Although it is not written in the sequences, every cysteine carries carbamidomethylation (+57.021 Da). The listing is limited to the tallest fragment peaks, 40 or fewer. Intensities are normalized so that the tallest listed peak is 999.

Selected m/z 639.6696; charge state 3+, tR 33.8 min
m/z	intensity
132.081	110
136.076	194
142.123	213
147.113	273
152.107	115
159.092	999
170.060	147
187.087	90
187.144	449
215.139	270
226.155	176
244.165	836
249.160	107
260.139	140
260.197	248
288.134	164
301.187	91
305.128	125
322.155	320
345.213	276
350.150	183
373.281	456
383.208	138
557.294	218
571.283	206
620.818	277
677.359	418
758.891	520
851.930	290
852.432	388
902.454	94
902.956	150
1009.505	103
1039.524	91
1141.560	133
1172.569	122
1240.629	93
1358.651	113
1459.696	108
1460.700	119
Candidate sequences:
#1 LTWYLVGNRQEPDTPK - almost certain, 99%
Theoretical neutral mass: 1915.9792 Da
Share of listed intensity explained: 75%
Source protein: Extracellular solute-binding protein family 1 (Cst_c26520, L7VS50)
Protein positions: 55-70
Species: Thermoclostridium stercorarium
Termini: one end was not made by the enzyme
Fragment annotation: {"immonium W": 159.092, "y2+": 244.165, "y13++": 758.891, "a2+": 187.144, "b5+": 677.359, "y14++ iso1": 852.432, "internal-WY-CO": 322.155, "y14++": 851.930, "y11++": 620.818, "y3+": 345.213, "y1+": 147.113, "b2+": 215.139, "y5+": 557.294, "y10++": 571.283, "immonium Y": 136.076, "internal-WY": 350.150, "y2-H2O+": 226.155, "internal-TW": 288.134, "y15++ iso1": 902.956, "internal-TW-CO": 260.139, "b3-H2O+": 383.208, "y10+": 1141.560, "y15++": 902.454, "y11+": 1240.629}

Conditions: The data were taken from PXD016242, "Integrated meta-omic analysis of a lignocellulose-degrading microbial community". Recorded for this sample: organism: SEM1b microbial consortium (Ruminiclostridium thermocellum, Coprothermobacter proteolyticus, Methanothermobacter thermautotrophicus and others); material: cells from culture; medium: spruce cellulose medium; time: 23 h. The enzyme used for digestion was trypsin. Note that the data were acquired on Q Exactive with HCD fragmentation.